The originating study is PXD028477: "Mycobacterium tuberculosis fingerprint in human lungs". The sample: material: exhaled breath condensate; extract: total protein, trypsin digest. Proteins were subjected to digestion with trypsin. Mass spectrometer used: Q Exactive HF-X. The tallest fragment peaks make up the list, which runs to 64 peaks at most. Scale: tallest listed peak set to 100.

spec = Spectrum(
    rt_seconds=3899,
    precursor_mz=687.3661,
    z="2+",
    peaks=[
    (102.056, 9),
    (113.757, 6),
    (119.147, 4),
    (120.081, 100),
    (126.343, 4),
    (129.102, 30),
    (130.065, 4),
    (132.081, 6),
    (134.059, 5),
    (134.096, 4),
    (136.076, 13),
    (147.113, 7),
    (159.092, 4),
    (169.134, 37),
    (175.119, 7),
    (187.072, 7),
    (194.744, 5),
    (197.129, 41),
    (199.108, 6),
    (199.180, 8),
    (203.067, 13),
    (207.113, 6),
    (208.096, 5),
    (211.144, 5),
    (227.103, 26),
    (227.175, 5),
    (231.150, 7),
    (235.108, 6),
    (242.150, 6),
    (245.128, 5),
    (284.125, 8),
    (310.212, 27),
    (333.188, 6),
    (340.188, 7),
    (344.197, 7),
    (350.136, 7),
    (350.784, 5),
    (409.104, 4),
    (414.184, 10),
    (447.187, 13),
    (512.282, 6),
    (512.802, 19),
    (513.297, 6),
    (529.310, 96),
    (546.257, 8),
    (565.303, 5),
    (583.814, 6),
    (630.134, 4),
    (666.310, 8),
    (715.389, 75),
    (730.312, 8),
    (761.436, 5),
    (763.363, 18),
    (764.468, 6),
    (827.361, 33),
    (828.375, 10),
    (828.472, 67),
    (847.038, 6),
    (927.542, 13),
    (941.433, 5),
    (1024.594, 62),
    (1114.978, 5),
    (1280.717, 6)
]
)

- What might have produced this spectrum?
  SDFPVLWPVGTR
Confidence: 0.99

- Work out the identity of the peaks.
    120.08 F immonium
  529.31 y5+
  715.39 y6+
  828.47 y7+
  1024.59 y9+
  197.13 internal PV
  169.13 internal PV-CO
  310.21 internal PVL
  512.80 y9++
  927.54 y8+
  447.19 b4+
  203.07 b2+
  546.26 b5+
  175.12 y1+
  350.14 b3+
  344.20 internal FPV
  512.28 y5-NH3+
  333.19 y3+
  245.13 internal FP
  159.09 W immonium